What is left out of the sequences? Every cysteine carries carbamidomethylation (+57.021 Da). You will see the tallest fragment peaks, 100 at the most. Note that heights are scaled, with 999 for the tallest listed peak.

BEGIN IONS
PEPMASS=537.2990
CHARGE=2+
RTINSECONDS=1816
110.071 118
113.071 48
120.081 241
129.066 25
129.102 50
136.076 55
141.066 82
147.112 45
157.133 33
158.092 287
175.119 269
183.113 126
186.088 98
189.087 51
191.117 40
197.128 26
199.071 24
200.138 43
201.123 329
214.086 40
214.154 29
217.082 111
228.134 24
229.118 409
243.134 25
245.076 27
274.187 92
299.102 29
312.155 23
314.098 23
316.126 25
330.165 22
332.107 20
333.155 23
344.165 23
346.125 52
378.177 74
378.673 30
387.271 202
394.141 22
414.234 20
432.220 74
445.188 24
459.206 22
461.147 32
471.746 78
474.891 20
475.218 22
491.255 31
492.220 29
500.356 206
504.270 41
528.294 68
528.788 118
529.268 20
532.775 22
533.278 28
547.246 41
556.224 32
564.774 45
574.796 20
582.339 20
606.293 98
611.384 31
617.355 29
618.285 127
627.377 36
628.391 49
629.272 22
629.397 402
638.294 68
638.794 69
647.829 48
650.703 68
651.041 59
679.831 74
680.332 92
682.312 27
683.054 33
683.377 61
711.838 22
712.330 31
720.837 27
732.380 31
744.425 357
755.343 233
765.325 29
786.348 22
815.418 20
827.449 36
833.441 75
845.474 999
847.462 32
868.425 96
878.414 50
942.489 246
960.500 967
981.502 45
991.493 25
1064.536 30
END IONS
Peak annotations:
175.119,y1
274.187,y2
387.271,y3
500.356,y4
629.397,y5
744.425,y6
845.474,y7
960.500,y8
229.118,b2
330.165,b3
445.188,b4
158.092,y1-NH3
611.384,y5-H2O
414.234,y7-H2O++
942.489,y8-H2O
471.746,y8-H2O++
312.155,b3-H2O
556.224,b5-H2O
201.123,a2
528.294,precursor-H2O++
528.788,precursor-NH3++
189.087,int(DT-CO)
199.071,int(DT-H2O)
217.082,int(DT)
243.134,int(EI)
245.076,int(DE)
314.098,int(DTD-H2O)
332.107,int(DTD)
346.125,int(TDE)
459.206,int(TDEI)
Assignment: IDTDEIIVR
Confidence in the match: very likely, 90%
Mods: none
Formula: C46H80N12O17
Precursor error: +6.5 ppm
Share of listed intensity explained: 61%
Bonds covered: 8 of 8
Measured neutral mass: 1072.583 Da
Order taken from the database: none
Probable co-eluting peptide: NAFM[+15.9949]M[+15.9949]LIHADQER [z=3] - b2 186.088, b3 333.155, y3 432.220, y4 547.246, y5 618.285, y6 755.343, y7 868.425

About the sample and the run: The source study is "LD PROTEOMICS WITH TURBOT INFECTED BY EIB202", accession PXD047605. Taxon: Scophthalmus maximus. Conditions of this sample: material: liver lipid droplets; time: 48 hours post-injection; treatment: PBS injection (control). Protease used: trypsin. Fragmentation was carried out by HCD, with Q Exactive HF as the instrument.